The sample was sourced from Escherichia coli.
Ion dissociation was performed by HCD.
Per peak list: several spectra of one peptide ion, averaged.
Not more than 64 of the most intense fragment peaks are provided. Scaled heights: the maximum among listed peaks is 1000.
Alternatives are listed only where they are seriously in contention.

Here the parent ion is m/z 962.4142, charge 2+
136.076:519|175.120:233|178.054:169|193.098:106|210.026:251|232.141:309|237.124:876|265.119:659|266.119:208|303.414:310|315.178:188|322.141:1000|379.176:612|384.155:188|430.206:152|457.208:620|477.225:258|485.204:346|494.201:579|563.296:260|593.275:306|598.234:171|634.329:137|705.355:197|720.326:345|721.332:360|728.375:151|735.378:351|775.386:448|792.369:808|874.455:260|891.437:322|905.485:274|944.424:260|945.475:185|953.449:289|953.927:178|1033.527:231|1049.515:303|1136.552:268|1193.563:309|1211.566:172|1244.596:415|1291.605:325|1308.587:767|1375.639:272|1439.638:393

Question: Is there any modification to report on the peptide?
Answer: Modified: yes (deamidation on N6, deamidation on N15 and oxidation on M16).

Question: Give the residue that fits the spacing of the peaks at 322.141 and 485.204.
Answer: The separation is 163.063, consistent with tyrosine (Y) at residue mass 163.063.

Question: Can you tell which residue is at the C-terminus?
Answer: Arginine (R)

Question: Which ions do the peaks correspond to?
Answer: y1 +R at 175.120; y2 +G at 232.141; y3 +M(ox) at 379.176; y4 +N(deam) at 494.201; y5 +V at 593.275; y6 +Q at 721.332; y7 +A at 792.369; y8 +V at 891.437; y10 +SA at 1049.515; y12 +GS at 1193.563; y13 +N(deam) at 1308.587; y14 +M at 1439.638; b2 +TY at 265.119; b3 +G at 322.141; b4 +Y at 485.204; y3-CH4SO at 315.178; y4-CH4SO at 430.206; y7-CH4SO at 728.375; y13-CH4SO at 1244.596; y14-CH4SO at 1375.639; b5-H2O at 598.234; a2 at 237.124; a4 at 457.208; int YGY at 384.155; imm. Y at 136.076; b2 M+1 at 266.119

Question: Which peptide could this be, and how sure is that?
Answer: {"TYGYMN(deam)GSSAVAQVN(deam)M(ox)GR": "99%"}

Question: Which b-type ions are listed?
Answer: b2, b3 and b4.

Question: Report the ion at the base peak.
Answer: Identity of m/z 322.141: b3 - the first 3 residues (TYG), charge 1+.

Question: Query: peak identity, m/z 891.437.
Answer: The peak at m/z 891.437 is the ion y8, which here means the last 8 residues (VAQVNMGR), charge 1+.